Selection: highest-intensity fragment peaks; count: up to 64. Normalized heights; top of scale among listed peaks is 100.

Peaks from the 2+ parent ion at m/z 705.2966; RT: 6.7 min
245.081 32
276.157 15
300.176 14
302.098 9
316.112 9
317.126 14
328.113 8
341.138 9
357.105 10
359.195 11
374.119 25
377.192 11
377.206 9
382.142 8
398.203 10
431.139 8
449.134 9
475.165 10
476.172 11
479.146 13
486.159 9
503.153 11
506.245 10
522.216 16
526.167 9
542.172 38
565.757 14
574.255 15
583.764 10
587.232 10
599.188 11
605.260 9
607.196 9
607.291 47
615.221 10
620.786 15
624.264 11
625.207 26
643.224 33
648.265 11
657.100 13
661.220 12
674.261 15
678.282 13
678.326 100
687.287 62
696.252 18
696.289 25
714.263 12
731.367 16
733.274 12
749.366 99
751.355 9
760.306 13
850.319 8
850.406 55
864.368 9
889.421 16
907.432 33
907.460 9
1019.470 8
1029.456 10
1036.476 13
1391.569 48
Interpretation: EDEEGTAATETEK
ID confidence: confident, 99%
Chemical formula: C55H88N14O29
Monoisotopic mass: 1408.5842 Da
Precursor mass error: -3.9 ppm
Intensity explained: 55%
Cleavages seen: 10 of 12
Organism: Saccharomyces cerevisiae
Measured neutral mass: 1408.579 Da
Order taken from the database: E1-D2, E12-K13
Marked peaks:
- 245.081: b2
- 276.157: y2
- 316.112: EEG internal
- 359.195: y3-H2O
- 374.119: b3
- 377.206: y3
- 431.139: DEEG internal
- 475.165: a4
- 503.153: b4
- 506.245: y4
- 542.172: b5-H2O
- 574.255: y11-H2O++
- 607.291: y5
- 643.224: b6-H2O
- 661.220: b6
- 678.326: y6
- 696.289: precursor-H2O++
- 714.263: b7-H2O
- 731.367: y7-H2O
- 749.366: y7
- 850.406: y8
- 889.421: y9-H2O
- 907.432: y9
- 1019.470: y10-NH3
- 1036.476: y10

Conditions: In terms of species, the sample is from Saccharomyces cerevisiae. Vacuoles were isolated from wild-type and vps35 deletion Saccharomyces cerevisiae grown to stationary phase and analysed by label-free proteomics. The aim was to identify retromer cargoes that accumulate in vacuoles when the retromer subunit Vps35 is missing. Sample conditions: strain: BY4741; material: isolated vacuoles; genotype: vps35 deletion; time: stationary phase. Peptides were generated by digestion with trypsin. For these measurements the instrument was timsTOF Pro.